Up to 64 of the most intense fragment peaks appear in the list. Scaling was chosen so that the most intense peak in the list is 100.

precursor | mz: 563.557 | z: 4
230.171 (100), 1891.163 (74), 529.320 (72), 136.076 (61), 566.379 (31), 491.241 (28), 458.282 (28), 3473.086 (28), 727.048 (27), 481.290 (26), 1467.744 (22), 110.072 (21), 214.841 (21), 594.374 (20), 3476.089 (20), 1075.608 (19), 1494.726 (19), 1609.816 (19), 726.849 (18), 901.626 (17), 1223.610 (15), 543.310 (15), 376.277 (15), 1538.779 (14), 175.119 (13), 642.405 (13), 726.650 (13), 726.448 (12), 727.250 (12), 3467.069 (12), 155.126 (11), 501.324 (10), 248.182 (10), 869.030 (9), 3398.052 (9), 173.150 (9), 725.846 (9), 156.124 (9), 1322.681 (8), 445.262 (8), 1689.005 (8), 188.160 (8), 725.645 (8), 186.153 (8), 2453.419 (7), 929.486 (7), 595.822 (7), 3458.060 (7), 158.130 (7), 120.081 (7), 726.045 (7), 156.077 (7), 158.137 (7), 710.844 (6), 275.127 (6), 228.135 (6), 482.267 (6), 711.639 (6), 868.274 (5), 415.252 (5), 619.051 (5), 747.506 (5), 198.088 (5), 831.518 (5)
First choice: [TMT6plex]-K[Succinyl]ALAAGGYDVEK[TMT6plex]NNSR
Est. probability: 0.90
Mods: a TMT 6/10/11-plex tag on the N-terminus, succinylation on K1 and a TMT 6/10/11-plex tag on K12 | Chemical formula: C91[13C]8H161N25[15N]2O32 | Intensity explained: 37% | Backbone bonds with an ion: 8 of 15 | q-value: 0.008 | Protein match: Histone H1.5 (H1-5, P16401) | Protein's organism: Homo sapiens | Measured neutral mass: 2250.199 Da | Residues whose order the peaks leave open: G6-Y8, V10-S15
Explained peaks:
230.171 → tag ion
529.320 → b2
136.076 → imm Y
458.282 → b1
1467.744 → y11
1075.608 → y7
1609.816 → y13
1538.779 → y12
175.119 → y1
642.405 → b3
501.324 → a2
595.822 → y8++
415.252 → y5-H2O++

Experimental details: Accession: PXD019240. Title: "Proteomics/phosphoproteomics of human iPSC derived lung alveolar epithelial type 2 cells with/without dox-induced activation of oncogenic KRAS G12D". Sample origin: Homo sapiens. Proteins were cut into peptides with trypsin. Instrument of acquisition: Q Exactive HF-X. The peak lists were processed by MaxQuant, which moves fragments of known charge to their 1+ m/z.